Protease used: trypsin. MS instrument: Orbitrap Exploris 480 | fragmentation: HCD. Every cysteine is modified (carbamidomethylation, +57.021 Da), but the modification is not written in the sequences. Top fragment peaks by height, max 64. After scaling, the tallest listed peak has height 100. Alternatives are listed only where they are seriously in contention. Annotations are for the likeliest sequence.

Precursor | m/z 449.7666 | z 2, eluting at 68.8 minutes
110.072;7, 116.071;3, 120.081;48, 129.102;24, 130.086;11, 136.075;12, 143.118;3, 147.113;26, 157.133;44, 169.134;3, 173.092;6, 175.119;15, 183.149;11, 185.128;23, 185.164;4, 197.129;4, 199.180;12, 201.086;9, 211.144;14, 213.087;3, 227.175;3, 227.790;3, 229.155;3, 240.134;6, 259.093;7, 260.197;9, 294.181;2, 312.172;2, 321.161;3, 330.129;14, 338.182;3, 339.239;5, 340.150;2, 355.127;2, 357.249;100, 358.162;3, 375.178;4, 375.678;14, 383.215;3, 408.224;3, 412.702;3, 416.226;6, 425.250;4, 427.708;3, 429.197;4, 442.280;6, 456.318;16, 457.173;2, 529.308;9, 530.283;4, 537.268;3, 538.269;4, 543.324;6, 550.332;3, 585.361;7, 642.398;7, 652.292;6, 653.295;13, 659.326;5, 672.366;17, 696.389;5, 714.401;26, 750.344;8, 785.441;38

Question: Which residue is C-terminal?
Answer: Lysine, symbol K.

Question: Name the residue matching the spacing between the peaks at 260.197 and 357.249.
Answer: Gap 97.052: proline (P), residue mass 97.053.

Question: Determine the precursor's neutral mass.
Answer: 897.519 Da, i.e. (m/z − 1.00728) × 2.

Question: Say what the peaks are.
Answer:
147.113,y(1) +K
260.197,y(2) +L
357.249,y(3) +P
456.318,y(4) +V
585.361,y(5) +E
714.401,y(6) +E
785.441,y(7) +A
185.128,b(2) +LA
129.102,y(1)-H2O
130.086,y(1)-NH3
339.239,y(3)-H2O
696.389,y(6)-H2O
157.133,a(2)
169.134,internal VP-CO
173.092,internal AE-CO
183.149,internal PL-CO
197.129,internal VP
201.086,internal AE
211.144,internal PL
259.093,internal EE
330.129,internal AEE
340.150,internal EEV-H2O
358.162,internal EEV
429.197,internal AEEV

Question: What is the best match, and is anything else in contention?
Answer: LAEEVPLK
Probability: 0.99

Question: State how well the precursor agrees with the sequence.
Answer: The theoretical m/z is 449.7658, which gives an error of +1.7 ppm.

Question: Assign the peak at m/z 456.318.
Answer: m/z 456.318: y(4), the last 4 residues (VPLK), charge 1+.